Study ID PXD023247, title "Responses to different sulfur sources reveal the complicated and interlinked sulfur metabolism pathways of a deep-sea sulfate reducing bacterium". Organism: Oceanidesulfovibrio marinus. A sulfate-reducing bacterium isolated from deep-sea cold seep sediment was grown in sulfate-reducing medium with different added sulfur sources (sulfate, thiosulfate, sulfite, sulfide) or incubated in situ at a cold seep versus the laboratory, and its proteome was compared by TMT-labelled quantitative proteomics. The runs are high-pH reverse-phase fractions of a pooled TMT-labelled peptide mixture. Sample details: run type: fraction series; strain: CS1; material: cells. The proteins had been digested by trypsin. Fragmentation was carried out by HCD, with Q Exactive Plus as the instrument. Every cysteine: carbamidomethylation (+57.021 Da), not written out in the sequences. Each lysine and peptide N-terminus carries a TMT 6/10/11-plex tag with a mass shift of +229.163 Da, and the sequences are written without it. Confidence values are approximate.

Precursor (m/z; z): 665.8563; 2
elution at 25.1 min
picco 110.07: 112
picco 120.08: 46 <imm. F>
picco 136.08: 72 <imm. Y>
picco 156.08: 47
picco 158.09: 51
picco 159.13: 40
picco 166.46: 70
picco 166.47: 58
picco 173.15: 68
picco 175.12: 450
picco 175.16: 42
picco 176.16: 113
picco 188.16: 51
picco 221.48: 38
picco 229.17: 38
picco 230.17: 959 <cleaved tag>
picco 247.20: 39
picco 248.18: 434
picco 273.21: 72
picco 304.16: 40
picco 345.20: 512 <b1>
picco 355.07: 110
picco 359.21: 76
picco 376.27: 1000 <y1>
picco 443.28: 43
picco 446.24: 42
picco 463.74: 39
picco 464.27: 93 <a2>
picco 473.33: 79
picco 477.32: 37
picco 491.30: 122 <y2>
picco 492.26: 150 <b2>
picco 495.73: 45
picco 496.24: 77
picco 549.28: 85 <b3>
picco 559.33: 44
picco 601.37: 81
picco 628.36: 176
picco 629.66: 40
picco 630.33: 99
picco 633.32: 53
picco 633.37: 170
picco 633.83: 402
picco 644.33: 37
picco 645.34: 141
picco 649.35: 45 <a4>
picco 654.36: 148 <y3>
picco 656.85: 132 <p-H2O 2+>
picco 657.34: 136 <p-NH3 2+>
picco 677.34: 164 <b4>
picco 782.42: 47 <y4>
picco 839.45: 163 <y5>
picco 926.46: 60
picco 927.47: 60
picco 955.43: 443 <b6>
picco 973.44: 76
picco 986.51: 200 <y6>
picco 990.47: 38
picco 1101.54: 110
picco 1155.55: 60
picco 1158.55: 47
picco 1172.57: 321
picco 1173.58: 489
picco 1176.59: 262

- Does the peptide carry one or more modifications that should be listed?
  No, none.

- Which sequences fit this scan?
  DFGQYDK (99%)

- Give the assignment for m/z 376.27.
  m/z 376.27 is labelled y1, which refers to the last residue (K), charge 1+.